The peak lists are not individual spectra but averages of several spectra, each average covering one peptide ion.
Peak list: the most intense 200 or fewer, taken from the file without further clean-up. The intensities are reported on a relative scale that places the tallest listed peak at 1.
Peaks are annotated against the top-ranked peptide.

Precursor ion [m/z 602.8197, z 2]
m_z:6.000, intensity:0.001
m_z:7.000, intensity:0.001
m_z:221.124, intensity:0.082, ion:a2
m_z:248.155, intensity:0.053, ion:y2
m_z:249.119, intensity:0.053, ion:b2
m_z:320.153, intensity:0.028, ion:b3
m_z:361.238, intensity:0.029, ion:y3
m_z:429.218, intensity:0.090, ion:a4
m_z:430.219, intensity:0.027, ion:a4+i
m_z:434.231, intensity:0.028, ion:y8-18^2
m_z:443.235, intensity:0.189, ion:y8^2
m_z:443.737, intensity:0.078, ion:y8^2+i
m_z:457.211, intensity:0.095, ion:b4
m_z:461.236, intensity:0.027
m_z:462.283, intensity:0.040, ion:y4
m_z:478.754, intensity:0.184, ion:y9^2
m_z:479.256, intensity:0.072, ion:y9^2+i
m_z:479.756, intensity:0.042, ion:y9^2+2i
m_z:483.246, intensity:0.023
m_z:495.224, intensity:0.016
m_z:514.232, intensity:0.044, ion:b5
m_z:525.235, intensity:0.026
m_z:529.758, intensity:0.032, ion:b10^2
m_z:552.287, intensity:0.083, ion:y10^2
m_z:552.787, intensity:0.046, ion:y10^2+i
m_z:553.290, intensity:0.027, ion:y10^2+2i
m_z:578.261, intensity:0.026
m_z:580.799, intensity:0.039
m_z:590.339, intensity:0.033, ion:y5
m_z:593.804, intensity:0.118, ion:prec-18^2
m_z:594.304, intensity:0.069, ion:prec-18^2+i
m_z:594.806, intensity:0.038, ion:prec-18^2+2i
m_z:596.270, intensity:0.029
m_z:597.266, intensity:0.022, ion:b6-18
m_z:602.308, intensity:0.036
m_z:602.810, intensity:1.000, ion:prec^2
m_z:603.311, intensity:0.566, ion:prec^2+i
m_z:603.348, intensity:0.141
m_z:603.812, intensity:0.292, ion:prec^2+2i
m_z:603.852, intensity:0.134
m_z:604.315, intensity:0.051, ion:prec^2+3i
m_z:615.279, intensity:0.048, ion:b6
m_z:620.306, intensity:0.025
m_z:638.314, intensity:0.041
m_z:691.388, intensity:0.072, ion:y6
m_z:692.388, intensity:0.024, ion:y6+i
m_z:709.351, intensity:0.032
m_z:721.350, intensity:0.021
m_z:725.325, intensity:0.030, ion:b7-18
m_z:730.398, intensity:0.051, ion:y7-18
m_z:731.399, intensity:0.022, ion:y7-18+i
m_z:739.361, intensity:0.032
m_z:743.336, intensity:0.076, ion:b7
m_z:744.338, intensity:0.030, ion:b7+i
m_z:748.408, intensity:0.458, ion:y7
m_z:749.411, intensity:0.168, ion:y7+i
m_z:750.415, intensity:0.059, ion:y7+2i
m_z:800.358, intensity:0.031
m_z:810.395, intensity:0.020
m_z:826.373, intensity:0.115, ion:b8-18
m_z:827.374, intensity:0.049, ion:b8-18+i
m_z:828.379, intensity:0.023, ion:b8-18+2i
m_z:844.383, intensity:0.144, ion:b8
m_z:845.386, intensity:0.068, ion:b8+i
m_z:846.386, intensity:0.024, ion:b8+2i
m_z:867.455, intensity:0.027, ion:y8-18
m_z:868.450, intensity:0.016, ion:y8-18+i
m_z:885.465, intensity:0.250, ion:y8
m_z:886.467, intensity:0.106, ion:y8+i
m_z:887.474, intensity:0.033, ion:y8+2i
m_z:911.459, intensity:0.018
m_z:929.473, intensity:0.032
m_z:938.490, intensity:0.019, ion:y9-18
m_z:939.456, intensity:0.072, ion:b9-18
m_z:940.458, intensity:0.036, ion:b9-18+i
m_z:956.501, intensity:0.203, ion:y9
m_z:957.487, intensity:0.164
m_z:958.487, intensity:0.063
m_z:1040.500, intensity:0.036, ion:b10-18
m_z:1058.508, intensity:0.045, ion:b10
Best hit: TFAHGTQTLTK
ID confidence: 0.99
Chemical formula: C53H85N15O17; Calculated monoisotopic mass: 1203.6248 Da; Explained intensity: 86%; Order not fixed by the main ion series: none

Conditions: In terms of species, the sample is from Zea mays. Note that fragmentation was by CID.